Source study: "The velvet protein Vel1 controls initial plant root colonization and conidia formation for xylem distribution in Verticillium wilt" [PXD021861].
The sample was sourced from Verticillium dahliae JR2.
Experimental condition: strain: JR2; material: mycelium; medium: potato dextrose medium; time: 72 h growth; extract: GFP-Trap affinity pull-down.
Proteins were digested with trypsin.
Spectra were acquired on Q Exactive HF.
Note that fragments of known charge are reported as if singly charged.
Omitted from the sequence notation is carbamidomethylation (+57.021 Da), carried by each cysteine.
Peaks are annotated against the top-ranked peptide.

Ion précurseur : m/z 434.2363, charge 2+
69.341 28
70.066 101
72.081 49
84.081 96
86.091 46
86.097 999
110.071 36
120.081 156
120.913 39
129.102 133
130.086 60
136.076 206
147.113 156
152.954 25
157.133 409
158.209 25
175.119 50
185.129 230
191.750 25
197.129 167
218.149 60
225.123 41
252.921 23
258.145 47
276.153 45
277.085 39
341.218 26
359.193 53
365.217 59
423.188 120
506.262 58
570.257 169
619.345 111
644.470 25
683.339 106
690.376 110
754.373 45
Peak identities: 84.081 -> imm K-NH3; 86.097 -> imm L/I; 120.081 -> imm F; 129.102 -> y1-H2O; 130.086 -> y1-NH3; 147.113 -> y1; 157.133 -> a2; 185.129 -> b2; 258.145 -> y2-H2O; 276.153 -> y2; 277.085 -> internal M[+15.9949]E; 359.193 -> y3-CH4SO; 423.188 -> y3; 506.262 -> y4-CH4SO; 570.257 -> y4; 619.345 -> y5-CH4SO; 683.339 -> y5; 690.376 -> y6-CH4SO; 754.373 -> y6
Putative peptide: LAIFM[+15.9949]EK
Probability: 0.99
Mods: oxidation on M5
Elemental formula: C40H66N8O11S
Monoisotopic mass: 866.4572 Da
Bonds covered: 6 of 6
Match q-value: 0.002
Residues whose order the peaks leave open: none